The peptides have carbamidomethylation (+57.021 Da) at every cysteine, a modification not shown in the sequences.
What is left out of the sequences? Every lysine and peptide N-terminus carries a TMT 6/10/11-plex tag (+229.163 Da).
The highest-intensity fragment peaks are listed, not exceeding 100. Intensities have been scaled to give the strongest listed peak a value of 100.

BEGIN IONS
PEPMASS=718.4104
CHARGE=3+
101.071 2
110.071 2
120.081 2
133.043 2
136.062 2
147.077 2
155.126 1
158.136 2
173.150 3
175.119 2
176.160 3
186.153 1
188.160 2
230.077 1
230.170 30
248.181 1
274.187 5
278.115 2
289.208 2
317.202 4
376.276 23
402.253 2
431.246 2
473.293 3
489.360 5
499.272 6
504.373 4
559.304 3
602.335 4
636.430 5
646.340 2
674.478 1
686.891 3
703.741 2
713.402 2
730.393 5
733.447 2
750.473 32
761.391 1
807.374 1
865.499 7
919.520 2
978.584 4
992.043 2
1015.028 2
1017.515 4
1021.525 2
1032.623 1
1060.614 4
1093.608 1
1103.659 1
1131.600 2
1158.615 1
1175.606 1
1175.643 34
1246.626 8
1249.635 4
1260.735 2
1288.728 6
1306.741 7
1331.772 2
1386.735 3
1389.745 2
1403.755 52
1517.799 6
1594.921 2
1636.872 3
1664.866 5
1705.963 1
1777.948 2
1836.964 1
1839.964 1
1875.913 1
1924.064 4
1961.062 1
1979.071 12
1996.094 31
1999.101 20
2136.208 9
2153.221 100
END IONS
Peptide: SNQGSKDLN(deam)NFIK (99%)
Modifications: deamidation on N9; Precursor mass error: -0.1 ppm; Bond coverage: 10 of 12; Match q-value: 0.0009; Neutral mass: 2152.209 Da
Fragment assignments: Q immonium = 101.071, F immonium = 120.081, tag ion = 230.170, a1 = 289.208, b1 = 317.202, y1 = 376.276, b2 = 431.246, y2 = 489.360, b3 = 559.304, y3 = 636.430, y4-NH3 = 733.447, y4 = 750.473, y5 = 865.499, y6 = 978.584, a6 = 1032.623, b6 = 1060.614, y7 = 1093.608, b7-NH3 = 1158.615, b7 = 1175.643, a8 = 1260.735, b8 = 1288.728, b9-NH3 = 1386.735, b9 = 1403.755, b10 = 1517.799, y10 = 1594.921, a11 = 1636.872, b11 = 1664.866, y11-NH3 = 1705.963, b12 = 1777.948, p = 2153.221

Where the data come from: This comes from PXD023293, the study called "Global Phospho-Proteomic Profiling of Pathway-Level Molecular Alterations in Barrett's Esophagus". The sample was prepared from Homo sapiens. Sample conditions: material: esophageal biopsy; multiplexed: Barrett's esophagus, paired adjacent normal and non-Barrett's control biopsies. Proteins were digested with trypsin. Data were collected on Q Exactive HF-X. These are deconvoluted peaks, so an ion of higher charge, the precursor included, can appear at its 1+ m/z.